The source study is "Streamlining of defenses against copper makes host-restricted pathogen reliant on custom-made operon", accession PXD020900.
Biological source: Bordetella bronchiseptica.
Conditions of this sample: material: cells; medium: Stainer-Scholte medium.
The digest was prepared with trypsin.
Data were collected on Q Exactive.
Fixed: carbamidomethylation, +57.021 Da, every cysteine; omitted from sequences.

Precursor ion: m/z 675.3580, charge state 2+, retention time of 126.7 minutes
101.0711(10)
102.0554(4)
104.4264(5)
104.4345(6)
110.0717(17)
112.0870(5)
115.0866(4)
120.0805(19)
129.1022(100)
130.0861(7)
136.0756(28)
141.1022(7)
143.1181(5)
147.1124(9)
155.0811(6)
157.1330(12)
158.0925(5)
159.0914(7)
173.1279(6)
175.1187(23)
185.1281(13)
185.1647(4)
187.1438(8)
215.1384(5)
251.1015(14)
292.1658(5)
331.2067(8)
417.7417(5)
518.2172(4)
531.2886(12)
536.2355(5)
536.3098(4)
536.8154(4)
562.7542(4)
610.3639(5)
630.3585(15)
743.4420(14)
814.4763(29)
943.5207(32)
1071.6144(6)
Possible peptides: {"DYKEALVAEVGR": "99%"}
Modifications: none | Intensity explained: 50% | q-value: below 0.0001 | Protein: Sugar-specific transcriptional regulator, TrmB family (L490_3376, A0ABR4RF84) | Measured neutral mass: 1348.701 Da | Stretches of unproven order: D1-Y2, A8-E9, V10-G11
Assigned peaks:
102.0554	Imm-E
112.0870	Imm-R-NH3
136.0756	Imm-Y
157.1330	internal-AL-CO
158.0925	y1-NH3
175.1187	y1
185.1281	internal-AL
251.1015	a2
292.1658	internal-YK
331.2067	y3
531.2886	y5
536.2355	b4
536.3098	y10++
536.8154	y10++ isotope
630.3585	y6
743.4420	y7
814.4763	y8
943.5207	y9
1071.6144	y10